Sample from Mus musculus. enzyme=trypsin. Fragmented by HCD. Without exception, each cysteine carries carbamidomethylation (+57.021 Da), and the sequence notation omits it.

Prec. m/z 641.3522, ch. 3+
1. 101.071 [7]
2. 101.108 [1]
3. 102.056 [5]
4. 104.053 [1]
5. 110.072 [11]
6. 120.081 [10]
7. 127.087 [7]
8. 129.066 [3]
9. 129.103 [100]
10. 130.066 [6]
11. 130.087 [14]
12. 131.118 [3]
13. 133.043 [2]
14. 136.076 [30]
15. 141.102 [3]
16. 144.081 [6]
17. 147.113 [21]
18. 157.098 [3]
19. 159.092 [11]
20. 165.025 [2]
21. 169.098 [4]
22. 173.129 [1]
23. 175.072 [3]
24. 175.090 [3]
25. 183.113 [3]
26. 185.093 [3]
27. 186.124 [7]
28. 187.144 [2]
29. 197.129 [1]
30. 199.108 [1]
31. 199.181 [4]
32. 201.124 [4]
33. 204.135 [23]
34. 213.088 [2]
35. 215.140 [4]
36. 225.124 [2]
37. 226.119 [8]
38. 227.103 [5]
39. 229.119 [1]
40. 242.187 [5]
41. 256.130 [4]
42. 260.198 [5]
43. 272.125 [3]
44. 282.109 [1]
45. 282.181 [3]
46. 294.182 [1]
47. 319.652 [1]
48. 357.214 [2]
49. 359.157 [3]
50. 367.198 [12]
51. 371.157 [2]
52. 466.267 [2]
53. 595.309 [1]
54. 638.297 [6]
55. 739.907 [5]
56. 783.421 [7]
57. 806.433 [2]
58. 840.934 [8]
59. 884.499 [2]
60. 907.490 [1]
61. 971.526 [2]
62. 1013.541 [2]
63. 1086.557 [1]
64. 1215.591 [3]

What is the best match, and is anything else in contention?
#1 LKDSPALIARFDEVYGK (confident, 99%)

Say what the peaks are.
129.103: y1-H2O | 136.076: immonium Y | 204.135: y2 | 147.113: y1 | 130.087: y1-NH3 | 367.198: y3 | 120.081: immonium F | 840.934: y15++ | 783.421: y14++ | 186.124: y2-H2O | 739.907: y13++ | 102.056: immonium E | 242.187: b2 | 256.130: internal SPA | 282.181: internal PAL | 225.124: y4-NH3++ | 466.267: y4 | 371.157: internal DSPA | 357.214: b3 | 595.309: y5 | 101.108: immonium K

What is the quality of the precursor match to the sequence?
The calculated m/z comes out at 641.3509, for an error of +2.0 ppm.

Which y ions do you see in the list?
y1, y2, y3, y4, y5, y13, y14 and y15.